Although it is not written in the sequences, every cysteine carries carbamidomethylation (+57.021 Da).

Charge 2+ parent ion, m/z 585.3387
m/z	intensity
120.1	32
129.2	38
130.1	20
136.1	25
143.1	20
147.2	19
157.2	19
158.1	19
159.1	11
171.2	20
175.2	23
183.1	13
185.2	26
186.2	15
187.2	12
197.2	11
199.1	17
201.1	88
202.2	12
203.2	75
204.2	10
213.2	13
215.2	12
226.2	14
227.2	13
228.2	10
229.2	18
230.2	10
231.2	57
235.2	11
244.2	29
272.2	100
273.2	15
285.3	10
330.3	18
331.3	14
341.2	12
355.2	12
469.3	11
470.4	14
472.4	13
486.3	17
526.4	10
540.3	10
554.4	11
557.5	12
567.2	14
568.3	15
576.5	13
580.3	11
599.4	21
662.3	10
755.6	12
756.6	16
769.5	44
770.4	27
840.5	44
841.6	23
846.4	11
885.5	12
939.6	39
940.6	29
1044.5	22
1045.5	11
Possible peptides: {"MVVAGLLNQPK": 0.99}
Modifications: none; Elemental formula: C52H92N14O14S; Monoisotopic mass: 1168.6638 Da; Error: -0.8 ppm; Intensity explained: 41%; Bond coverage: 7 of 10; Residues whose order the peaks leave open: M1-V2, G5-L6, N8-Q9
Matched peaks: y1-H2O (129.2), y1 (147.2), a2 (203.2), b2-H2O (213.2), y2-H2O (226.2), b2 (231.2), y2 (244.2), b3 (330.3), y3-NH3 (355.2), y4-NH3 (469.3), y9²⁺ (470.4), y4 (486.3), p-H2O²⁺ (576.5), y5 (599.4), y7 (769.5), y7 isotope (770.4), y8 (840.5), y8 isotope (841.6), y9 (939.6), y9 isotope (940.6)

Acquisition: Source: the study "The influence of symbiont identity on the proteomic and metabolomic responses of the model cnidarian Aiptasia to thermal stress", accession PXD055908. The sample under study is from Exaiptasia diaphana. Sample conditions: material: host tissue fraction (symbionts removed). The protease here was trypsin. Spectra were acquired by HCD fragmentation; the instrument was Orbitrap Fusion Lumos. Fragment m/z values are accurate only to about 0.5.